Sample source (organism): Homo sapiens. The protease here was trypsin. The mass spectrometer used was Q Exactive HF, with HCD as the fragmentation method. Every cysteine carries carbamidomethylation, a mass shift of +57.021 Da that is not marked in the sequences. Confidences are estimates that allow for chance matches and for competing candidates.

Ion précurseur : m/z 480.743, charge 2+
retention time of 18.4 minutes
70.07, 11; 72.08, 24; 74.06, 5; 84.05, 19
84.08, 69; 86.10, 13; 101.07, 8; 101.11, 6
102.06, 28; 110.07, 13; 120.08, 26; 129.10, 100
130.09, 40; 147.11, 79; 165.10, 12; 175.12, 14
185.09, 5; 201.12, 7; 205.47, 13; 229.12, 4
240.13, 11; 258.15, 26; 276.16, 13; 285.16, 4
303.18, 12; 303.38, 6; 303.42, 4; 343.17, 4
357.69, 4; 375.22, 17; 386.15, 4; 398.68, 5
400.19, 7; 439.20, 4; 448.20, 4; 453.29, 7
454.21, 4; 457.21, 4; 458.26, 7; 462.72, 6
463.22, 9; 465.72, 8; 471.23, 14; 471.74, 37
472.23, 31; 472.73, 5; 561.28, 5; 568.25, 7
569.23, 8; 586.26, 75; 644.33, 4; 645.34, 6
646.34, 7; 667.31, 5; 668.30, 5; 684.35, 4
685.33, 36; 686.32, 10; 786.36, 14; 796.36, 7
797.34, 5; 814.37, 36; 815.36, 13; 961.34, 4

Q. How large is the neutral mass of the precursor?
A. A neutral mass of 959.471 Da follows from (m/z − 1.00728) × 2.

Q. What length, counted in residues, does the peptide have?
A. 8 residues long.

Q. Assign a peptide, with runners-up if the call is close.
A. QRDADVEK, confident

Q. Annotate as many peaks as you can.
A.
* 72.08 = imm(V)
* 84.05 = imm(E-H2O)
* 84.08 = imm(K-NH3)
* 101.07 = a1
* 101.11 = imm(K)
* 102.06 = imm(E)
* 129.10 = y1-H2O
* 130.09 = y1-NH3
* 147.11 = y1
* 258.15 = y2-H2O
* 276.16 = y2
* 285.16 = b2
* 343.17 = b6^2+
* 375.22 = y3
* 398.68 = b7-H2O^2+
* 400.19 = b3
* 454.21 = b4-NH3
* 471.23 = b4
* 471.74 = p-H2O^2+
* 472.23 = p-NH3^2+
* 561.28 = y5
* 568.25 = b5-H2O
* 569.23 = b5-NH3
* 586.26 = b5
* 667.31 = b6-H2O
* 668.30 = b6-NH3
* 685.33 = b6
* 796.36 = b7-H2O
* 797.34 = b7-NH3
* 814.37 = b7

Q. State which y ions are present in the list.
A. y1, y2, y3 and y5.

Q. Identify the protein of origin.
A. Activating signal cointegrator 1 complex subunit 3 (ASCC3, Q8N3C0), residues 392 to 399.